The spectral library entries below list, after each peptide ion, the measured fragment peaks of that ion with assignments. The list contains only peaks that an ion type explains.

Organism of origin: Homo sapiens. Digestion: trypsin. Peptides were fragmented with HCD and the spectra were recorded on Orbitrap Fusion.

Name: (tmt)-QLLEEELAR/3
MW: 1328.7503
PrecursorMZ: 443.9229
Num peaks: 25
158.092 72 y_1-NH3
175.118 318 y_1
229.130 124 y_2-NH3
230.169 108 tag ion
231.097 51 EE-CO internal
241.082 107 EE-H2O internal
246.155 213 y_2
259.093 77 EE internal
330.232 156 a_1
342.213 38 y_3-NH3
358.228 999 b_1
359.238 305 y_3
370.124 36 EEE-H2O internal
388.136 27 EEE internal
470.266 23 y_4-H2O
471.312 917 b_2
488.282 219 y_4
556.401 56 a_3
584.395 207 b_3
599.311 65 y_5-H2O
617.324 227 y_5
685.440 21 a_4
713.437 88 b_4
728.351 121 y_6-H2O
746.368 243 y_6
Assignment confidence: 99%

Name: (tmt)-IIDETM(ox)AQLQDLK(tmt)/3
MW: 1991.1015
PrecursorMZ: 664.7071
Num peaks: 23
200.103 69 AQ internal
230.170 999 tag ion
242.151 51 QL internal
315.260 70 a_1
343.252 113 b_1
357.175 55 LQD internal
357.720 56 y_4-H2O^2
376.275 975 y_1
456.338 151 b_2
487.300 56 y_6^2
489.359 515 y_2
571.365 298 b_3
604.387 365 y_3
700.408 254 b_4
715.419 132 y_4-NH3
732.448 363 y_4
783.442 334 b_5-H2O
801.454 294 b_5
845.521 180 y_5
884.491 73 b_6-CH4SO
948.485 152 b_6
1019.533 80 b_7
1147.596 52 b_8
Assignment confidence: 99%

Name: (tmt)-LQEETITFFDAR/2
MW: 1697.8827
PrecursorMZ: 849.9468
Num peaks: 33
120.081 185 immonium F
158.092 61 y_1-NH3
175.119 243 y_1
221.129 24 TF-CO internal
229.130 84 y_2-NH3
230.170 500 tag ion
246.156 999 y_2
249.123 22 TF internal
315.259 157 a_1
343.254 178 b_1
344.155 23 y_3-NH3
361.183 28 y_3
443.319 27 a_2
471.312 97 b_2
572.361 33 a_3
600.354 90 b_3
701.403 35 a_4
729.397 134 b_4
756.365 31 y_6
802.449 25 a_5
812.434 41 b_5-H2O
830.445 172 b_5
869.448 25 y_7
915.529 35 a_6
925.513 29 b_6-H2O
943.529 104 b_6
970.500 42 y_8
1026.558 43 b_7-H2O
1044.575 78 b_7
1099.538 45 y_9
1228.588 40 y_10
1356.648 65 y_11
1453.739 53 b_10
Assignment confidence: 99%

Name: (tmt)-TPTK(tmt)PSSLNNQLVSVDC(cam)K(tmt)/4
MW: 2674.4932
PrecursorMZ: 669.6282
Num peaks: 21
159.113 226 VS-CO internal
187.107 114 VS internal
230.169 645 tag ion
243.108 109 NQ internal
331.216 243 b_1
376.275 404 y_1
443.790 999 b_4^2
501.323 123 a_3
535.834 128 b_6^2
536.305 551 y_2
570.342 121 b_7-H2O^2
579.349 321 b_7^2
635.891 340 b_8^2
651.331 670 y_3
692.912 607 b_9^2
749.934 500 b_10^2
805.455 125 b_11-NH3^2
813.962 641 b_11^2
837.432 628 y_5
870.507 145 b_12^2
936.501 274 y_6
Assignment confidence: 99%

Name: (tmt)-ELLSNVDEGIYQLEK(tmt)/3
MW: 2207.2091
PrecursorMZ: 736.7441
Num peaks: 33
136.075 999 immonium Y
187.072 52 EG internal
230.170 509 tag ion
242.150 46 QL internal
244.158 60 y_2-H2O^2
245.075 224 DE internal
292.129 254 YQ internal
302.097 220 DEG internal
359.212 182 b_1
364.730 95 y_4-H2O^2
376.276 712 y_1
472.297 399 b_2
487.308 111 y_2-H2O
505.318 936 y_2
585.382 520 b_3
618.400 884 y_3
654.401 109 b_4-H2O
672.412 257 b_4
728.450 100 y_4-H2O
729.429 269 y_4-NH3
746.457 379 y_4
758.459 105 a_5
768.447 134 b_5-H2O
769.437 79 b_5-NH3
786.456 745 b_5
857.524 63 a_6
885.524 427 b_6
909.522 528 y_5
983.523 59 b_7-NH3
1000.545 481 b_7
1079.620 52 y_7
1129.593 207 b_8
1186.616 785 b_9
Assignment confidence: 99%